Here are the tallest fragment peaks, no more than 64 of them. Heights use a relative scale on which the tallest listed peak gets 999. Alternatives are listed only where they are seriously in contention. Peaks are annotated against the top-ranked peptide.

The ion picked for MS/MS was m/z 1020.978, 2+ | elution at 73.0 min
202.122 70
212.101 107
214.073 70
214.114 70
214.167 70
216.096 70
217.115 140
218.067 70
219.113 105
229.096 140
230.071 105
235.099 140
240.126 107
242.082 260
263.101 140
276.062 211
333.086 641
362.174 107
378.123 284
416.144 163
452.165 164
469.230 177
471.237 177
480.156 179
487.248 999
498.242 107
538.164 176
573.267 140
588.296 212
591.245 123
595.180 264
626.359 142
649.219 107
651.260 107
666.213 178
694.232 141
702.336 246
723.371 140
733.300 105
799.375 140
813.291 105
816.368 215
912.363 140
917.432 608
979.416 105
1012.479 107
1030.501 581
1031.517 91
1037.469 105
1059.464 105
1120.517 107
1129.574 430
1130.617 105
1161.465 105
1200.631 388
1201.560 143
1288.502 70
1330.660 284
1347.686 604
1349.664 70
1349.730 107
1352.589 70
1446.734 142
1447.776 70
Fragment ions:
487.248 y4
588.296 y5 +T
702.336 y6 +N
917.432 y8 +TN
1030.501 y9 +I
1129.574 y10 +V
1200.631 y11 +A
1347.686 y12 +F
1446.734 y13 +V
333.086 b3 +GC[Carbamidomethyl]D
480.156 b4 +F
595.180 b5 +D
912.363 b8 +VFA
1330.660 y12-NH3
212.101 int(PN)
216.096 int(TN)
219.113 int(FA)
263.101 int(DF)
276.062 int(C[Carbamidomethyl]D)
Candidates:
1. GC[Carbamidomethyl]DFDVFAVITNNTPNEK | good
Calculated monoisotopic mass: 2039.9259 Da
Matched intensity: 53%
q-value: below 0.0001
Observed mass: 2039.941 Da

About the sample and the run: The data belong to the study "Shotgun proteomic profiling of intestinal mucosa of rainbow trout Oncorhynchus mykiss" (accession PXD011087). Sample: Oncorhynchus mykiss. Sample details: material: posterior intestinal mucosa; treatment: mock exposure (sterile tryptic soya broth); time: 3 days post exposure; extract: FASP tryptic digest. Protein cleavage by trypsin. MS instrument: TripleTOF 5600.